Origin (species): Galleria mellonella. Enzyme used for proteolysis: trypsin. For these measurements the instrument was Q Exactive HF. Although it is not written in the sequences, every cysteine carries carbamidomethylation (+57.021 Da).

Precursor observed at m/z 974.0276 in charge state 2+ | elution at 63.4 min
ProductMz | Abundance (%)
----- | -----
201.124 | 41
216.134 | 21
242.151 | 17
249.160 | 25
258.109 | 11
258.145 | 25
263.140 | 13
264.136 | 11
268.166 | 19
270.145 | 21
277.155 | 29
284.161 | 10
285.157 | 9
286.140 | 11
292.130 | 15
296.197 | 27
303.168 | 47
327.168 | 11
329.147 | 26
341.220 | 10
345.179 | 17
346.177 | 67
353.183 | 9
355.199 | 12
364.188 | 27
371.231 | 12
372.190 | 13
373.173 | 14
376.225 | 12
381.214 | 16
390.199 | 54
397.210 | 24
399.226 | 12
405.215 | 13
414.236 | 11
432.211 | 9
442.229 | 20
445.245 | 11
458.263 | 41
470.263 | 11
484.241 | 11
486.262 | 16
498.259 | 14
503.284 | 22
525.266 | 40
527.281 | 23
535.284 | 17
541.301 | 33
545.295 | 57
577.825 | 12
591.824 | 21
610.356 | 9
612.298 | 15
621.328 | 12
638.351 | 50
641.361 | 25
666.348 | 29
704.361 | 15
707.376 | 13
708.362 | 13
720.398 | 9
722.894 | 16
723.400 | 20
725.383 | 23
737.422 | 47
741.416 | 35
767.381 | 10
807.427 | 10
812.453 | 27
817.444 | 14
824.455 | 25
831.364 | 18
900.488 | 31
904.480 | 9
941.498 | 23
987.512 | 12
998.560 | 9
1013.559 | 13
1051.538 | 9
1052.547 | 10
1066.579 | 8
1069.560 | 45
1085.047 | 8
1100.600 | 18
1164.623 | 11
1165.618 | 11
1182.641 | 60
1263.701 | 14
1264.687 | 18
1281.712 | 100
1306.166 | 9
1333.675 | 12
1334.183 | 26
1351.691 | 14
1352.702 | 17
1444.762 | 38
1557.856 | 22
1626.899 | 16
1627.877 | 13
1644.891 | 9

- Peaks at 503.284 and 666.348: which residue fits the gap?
  The gap comes to 163.064. The residue that fits is tyrosine (Y), residue mass 163.063.

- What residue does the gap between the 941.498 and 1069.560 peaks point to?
  Difference 128.062, in line with glutamine (Q) (residue mass 128.059).

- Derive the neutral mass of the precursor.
  Mass (neutral) 1946.041 Da, computed as (m/z − 1.00728) × 2.

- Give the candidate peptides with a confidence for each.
  SKELSPVAEQLVYLSLGN
Confidence: near certain

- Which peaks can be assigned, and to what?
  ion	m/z
internal LS	201.124
b2+	216.134
internal QL	242.151
internal YL-CO	249.160
internal EQ	258.109
internal KE	258.145
internal VY	263.140
internal PVA	268.166
internal YL	277.155
internal SPV	284.161
y3-H2O+	285.157
y3-NH3+	286.140
y3+	303.168
b3-H2O+	327.168
internal AEQ	329.147
internal QLV	341.220
b3+	345.179
internal YLS-H2O	346.177
internal SPVA	355.199
internal YLS	364.188
internal KEL	371.231
y4-H2O+	372.190
y4-NH3+	373.173
internal LVY	376.225
y4+	390.199
internal PVAE	397.210
internal AEQL	442.229
b4+	458.263
internal EQLV	470.263
y5-NH3+	486.262
y5+	503.284
internal PVAEQ	525.266
b5-H2O+	527.281
b10++	535.284
b5+	545.295
b11++	591.824
internal PVAEQL	638.351
b12++	641.361
y6+	666.348
b13++	722.894
b7-H2O+	723.400
b7+	741.416
b8+	812.453
b9+	941.498
b10-H2O+	1051.538
b10-H2O+ iso1	1052.547
b10+	1069.560
b11-H2O+	1164.623
b11-NH3+	1165.618
b11+	1182.641
b12-H2O+	1263.701
b12-NH3+	1264.687
b12+	1281.712
b13+	1444.762
b14+	1557.856
b15-NH3+	1627.877
b15+	1644.891

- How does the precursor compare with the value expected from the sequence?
  Calculated m/z: 974.0253; error: +2.4 ppm.

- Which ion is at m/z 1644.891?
  The peak at m/z 1644.891 belongs to b15+, i.e. the first 15 residues (SKELSPVAEQLVYLS), charge 1+.

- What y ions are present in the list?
  y3, y4, y5 and y6.